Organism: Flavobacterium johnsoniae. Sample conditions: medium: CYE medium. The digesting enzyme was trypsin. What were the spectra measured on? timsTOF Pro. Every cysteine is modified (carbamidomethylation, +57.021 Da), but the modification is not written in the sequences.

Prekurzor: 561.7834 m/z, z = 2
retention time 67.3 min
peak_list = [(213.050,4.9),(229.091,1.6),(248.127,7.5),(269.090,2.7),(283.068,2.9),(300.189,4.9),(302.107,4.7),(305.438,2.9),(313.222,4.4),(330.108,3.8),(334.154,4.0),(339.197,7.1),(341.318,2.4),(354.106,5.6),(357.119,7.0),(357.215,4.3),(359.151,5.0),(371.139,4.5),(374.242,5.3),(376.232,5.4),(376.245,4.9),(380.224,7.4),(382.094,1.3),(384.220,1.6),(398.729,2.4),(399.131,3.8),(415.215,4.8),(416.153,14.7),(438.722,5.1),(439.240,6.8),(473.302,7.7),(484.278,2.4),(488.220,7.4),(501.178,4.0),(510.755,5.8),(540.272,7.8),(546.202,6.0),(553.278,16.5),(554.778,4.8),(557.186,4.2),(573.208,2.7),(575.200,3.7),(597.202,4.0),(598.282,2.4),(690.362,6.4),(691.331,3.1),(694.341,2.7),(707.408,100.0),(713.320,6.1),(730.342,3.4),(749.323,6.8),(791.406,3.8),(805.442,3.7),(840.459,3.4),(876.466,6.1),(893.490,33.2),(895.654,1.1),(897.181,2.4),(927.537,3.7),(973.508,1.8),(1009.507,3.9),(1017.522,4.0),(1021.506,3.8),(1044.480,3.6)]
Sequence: NDWFSVINK (0.99)
Chemical formula: C52H75N13O15 | Precursor mass error: +1.5 ppm | Intensity explained: 51% | Measured neutral mass: 1121.552 Da
Fragment matches:
  374.242 y3
  473.302 y4
  707.408 y6
  893.490 y7
  416.153 b3
  749.323 b6
  357.215 y3-NH3
  876.466 y7-NH3
  213.050 b2-NH3
  399.131 b3-NH3
  546.202 b4-NH3
  553.278 p-NH3++
  300.189 internal-SVI
  334.154 internal-WF